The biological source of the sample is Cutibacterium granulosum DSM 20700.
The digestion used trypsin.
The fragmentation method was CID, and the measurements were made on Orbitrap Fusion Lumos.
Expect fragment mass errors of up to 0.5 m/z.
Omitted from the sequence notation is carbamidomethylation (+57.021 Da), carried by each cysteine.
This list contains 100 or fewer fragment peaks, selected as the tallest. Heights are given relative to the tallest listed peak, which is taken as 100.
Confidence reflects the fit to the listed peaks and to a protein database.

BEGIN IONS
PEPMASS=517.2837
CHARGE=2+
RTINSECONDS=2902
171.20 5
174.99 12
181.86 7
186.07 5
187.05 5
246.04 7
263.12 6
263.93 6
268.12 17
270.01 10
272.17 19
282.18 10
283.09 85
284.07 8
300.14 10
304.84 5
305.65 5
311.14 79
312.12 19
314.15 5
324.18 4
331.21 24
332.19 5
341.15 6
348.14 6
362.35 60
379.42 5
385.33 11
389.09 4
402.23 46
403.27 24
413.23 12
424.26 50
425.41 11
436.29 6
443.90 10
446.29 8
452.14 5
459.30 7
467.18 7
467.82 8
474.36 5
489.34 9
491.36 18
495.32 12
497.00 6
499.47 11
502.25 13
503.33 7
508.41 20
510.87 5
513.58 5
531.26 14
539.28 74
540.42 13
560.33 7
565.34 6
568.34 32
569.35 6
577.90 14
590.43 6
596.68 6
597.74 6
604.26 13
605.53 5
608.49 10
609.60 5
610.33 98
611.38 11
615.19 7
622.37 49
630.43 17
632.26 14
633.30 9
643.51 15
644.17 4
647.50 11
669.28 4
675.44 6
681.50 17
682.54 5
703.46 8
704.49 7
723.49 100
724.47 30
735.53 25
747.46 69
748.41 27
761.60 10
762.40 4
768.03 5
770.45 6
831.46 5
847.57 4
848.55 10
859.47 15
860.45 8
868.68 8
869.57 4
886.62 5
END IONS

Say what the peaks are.
y1 at 174.99 | y3 at 331.21 | y4 at 402.23 | y5 at 539.28 | y6 at 610.33 | y7 at 723.49 | y7²⁺ at 362.35 | y8²⁺ at 443.90 | b2 at 311.14 | b3 at 424.26 | b4 at 495.32 | b5 at 632.26 | b6 at 703.46 | b8 at 859.47 | y3-NH3 at 314.15 | a2 at 283.09 | a8 at 831.46 | parent-H2O²⁺ at 508.41 | b3+i at 425.41 | y5+i at 540.42 | y6+i at 611.38 | y7+i at 724.47 | b8+i at 860.45

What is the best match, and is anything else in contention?
FYLAHAGVR (prob. 99%)

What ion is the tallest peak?
Ion: y7. m/z: 723.49. Corresponds to the last 7 residues (LAHAGVR), charge 1+.